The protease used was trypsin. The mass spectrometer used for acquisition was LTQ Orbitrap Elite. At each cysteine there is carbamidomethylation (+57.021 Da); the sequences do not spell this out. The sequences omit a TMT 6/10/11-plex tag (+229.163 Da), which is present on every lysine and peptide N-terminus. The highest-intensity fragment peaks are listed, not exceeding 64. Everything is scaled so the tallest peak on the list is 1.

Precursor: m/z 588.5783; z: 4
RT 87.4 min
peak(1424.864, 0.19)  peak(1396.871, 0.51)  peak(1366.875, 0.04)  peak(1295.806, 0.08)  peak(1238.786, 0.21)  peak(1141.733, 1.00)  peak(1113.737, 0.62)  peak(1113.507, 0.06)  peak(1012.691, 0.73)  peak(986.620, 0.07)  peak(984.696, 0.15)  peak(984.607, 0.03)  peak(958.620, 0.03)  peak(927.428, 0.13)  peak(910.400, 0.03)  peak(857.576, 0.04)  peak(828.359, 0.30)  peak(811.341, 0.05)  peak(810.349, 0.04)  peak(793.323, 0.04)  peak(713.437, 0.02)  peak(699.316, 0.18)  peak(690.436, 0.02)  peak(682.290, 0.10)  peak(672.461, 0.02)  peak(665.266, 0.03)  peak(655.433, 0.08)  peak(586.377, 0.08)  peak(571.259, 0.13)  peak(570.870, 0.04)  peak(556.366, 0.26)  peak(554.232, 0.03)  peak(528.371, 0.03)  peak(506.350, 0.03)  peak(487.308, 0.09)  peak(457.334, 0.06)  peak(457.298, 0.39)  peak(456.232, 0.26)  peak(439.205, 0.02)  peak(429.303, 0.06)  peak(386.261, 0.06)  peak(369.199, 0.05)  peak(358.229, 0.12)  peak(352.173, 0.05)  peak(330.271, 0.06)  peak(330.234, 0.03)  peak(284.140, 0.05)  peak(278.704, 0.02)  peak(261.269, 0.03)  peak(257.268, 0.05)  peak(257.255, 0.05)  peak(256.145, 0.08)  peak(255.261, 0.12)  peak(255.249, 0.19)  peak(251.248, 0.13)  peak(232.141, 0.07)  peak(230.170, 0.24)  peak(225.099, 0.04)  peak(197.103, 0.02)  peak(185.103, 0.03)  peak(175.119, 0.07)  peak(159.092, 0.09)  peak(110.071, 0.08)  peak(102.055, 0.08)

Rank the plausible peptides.
GAVVVKEPWVEQDSHGR, confident, 99%

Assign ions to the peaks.
y1 175.119
y2 232.141
y3 369.199
y3++ 185.103
y4 456.232
y5 571.259
y6 699.316
y7 828.359
y8 927.428
y9 1113.507
b2 358.229
b3 457.298
b4 556.366
b5 655.433
b6 1012.691
b7 1141.733
b8 1238.786
b9 1424.864
y3-NH3 352.173
y4-NH3 439.205
y5-NH3 554.232
y6-NH3 682.290
y7-H2O 810.349
y8-NH3 910.400
a2 330.234
a3 429.303
a4 528.371
a6 984.696
a7 1113.737
a9 1396.871
SH-CO internal 197.103
SH internal 225.099
PW-CO internal 256.145
PW internal 284.140
VK internal 457.334
KE internal 487.308
VKE internal 586.377
immonium E 102.055
immonium H 110.071
immonium W 159.092
cleaved tag 230.170